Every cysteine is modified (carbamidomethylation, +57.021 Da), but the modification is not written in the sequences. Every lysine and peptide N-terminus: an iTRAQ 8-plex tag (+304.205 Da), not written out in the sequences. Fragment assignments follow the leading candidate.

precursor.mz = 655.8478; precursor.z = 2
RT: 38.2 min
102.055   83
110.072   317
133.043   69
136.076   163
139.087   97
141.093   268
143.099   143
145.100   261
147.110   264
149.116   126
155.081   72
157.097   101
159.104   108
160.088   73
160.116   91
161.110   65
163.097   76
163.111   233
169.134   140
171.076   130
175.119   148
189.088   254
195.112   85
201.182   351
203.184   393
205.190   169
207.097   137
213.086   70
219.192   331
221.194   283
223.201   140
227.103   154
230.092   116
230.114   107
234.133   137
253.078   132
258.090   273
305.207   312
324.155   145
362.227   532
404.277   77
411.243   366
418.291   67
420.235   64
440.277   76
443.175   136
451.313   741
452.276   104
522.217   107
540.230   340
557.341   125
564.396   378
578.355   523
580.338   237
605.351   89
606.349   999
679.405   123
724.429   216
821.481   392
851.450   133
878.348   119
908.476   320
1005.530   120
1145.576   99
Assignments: [(102.055, "y1-H2O"), (189.088, "y2-H2O"), (207.097, "y2"), (452.276, "b1"), (580.338, "b2"), (679.405, "b3"), (851.450, "b5"), (908.476, "b6"), (1005.530, "b7")]
Proposed peptide: FQVGDGPVST
Reliability: fairly confident
Elemental formula: C51[13C]7H91N14[15N]O19
Precursor mass error: -0.8 ppm
Explained intensity: 12%
Bond coverage: 7 of 9
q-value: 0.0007
Precursor neutral mass: 1309.681 Da
Order not shown by the fragments: G4-D5, S9-T10

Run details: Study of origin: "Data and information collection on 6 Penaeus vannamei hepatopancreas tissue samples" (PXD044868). Sample origin: Penaeus vannamei. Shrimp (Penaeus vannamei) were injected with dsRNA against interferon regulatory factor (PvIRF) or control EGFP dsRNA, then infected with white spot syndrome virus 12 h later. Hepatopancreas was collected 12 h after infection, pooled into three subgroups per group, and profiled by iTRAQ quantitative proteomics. Conditions of this sample: material: hepatopancreas; treatment: white spot syndrome virus infection; time: 12 h post infection. Proteolysis: trypsin. Instrument used: Q Exactive HF.